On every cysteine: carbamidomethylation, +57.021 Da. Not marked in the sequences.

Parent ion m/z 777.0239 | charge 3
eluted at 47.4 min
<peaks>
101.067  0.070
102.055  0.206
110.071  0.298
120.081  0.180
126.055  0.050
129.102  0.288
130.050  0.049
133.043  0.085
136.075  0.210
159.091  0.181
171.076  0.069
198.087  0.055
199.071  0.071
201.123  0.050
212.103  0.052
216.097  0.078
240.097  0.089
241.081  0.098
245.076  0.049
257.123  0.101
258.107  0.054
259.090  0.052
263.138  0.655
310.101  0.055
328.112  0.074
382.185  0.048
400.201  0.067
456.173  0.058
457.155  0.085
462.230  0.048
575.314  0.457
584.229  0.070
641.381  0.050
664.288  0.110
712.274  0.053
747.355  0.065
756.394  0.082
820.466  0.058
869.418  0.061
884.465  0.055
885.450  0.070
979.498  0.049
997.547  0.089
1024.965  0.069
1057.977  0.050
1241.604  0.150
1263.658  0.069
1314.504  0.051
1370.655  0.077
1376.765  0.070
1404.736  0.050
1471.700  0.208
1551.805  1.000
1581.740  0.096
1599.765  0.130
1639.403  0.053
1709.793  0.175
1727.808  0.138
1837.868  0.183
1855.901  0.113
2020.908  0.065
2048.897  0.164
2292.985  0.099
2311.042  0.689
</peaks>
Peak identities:
  263.14 y2 +PF
  400.20 y3 +H
  641.38 y5 +KI
  756.39 y6 +D
  884.47 y7 +Q
  997.55 y8 +L
  1241.60 y10 +DE
  1370.66 y11 +E
  1471.70 y12 +T
  1599.77 y13 +Q
  1727.81 y14 +Q
  1855.90 y15 +Q
  216.10 b2 +QS
  382.19 y3-H2O
  1581.74 y13-H2O
  1709.79 y14-H2O
  1837.87 y15-H2O
  198.09 b2-H2O
  199.07 b2-NH3
  328.11 b3-NH3
  456.17 b4-H2O
  457.16 b4-NH3
  584.23 b5-H2O
  1314.50 b11-H2O
  2048.90 b17-H2O
  1024.97 b17-H2O(2+)
  240.10 int(EQ-H2O)
  241.08 int(EE-H2O)
  245.08 int(ED)
  257.12 int(QQ)
  258.11 int(EQ)
  259.09 int(EE)
  102.06 immonium E
  110.07 immonium H
  120.08 immonium F
Likeliest peptide: QSEEQQQTEDELQDKIHPF (0.99)
Modified residues: none
Chemical formula: C98H149N27O39
Precursor mass error: -0.3 ppm
Bond coverage: 13 of 18
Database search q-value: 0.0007
Protein's organism: Bos taurus

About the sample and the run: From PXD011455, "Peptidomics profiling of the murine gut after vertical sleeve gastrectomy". Taxon: Mus musculus. Sample details: extract: 80% acetonitrile supernatant, HLB solid phase extraction, reduced and alkylated peptides. Protease treatment was omitted before the peptides were measured. Measured on Q Exactive.